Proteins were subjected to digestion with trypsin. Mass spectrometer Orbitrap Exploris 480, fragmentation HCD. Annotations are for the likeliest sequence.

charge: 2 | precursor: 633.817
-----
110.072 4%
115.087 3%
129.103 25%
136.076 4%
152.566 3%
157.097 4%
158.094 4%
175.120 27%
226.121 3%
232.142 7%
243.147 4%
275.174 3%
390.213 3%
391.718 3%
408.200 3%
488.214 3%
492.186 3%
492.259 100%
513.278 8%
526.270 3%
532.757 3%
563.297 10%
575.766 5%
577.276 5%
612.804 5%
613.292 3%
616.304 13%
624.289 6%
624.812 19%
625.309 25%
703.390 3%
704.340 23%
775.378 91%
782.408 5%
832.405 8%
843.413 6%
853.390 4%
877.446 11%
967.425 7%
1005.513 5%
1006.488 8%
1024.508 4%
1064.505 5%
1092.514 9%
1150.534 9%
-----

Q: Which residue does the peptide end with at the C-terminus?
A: Arginine, symbol R.

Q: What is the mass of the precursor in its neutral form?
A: Evaluating 2 × (m/z − 1.00728) gives 1265.619 Da.

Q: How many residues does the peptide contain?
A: Its length is 11 residues.

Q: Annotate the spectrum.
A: 175.120 [y1+ +R]; 492.259 [y4+ +GPY]; 704.340 [y6+ +PD]; 157.097 [b2+ +VG]; 563.297 [b5+ +SYR]; 775.378 [b7+ +PD]; 832.405 [b8+ +G]; 1092.514 [b10+ +PY]; 158.094 [y1-NH3+]; 843.413 [y7-NH3+]; 1006.488 [y8-NH3+]; 1150.534 [y10-NH3+]; 575.766 [y10-NH3++]; 226.121 [b3-H2O+]; 129.103 [a2+]; 624.812 [parent-H2O++]; 625.309 [parent-NH3++]; 136.076 [Imm-Y]

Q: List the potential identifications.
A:
1. VGSYRPDGPYR - 98%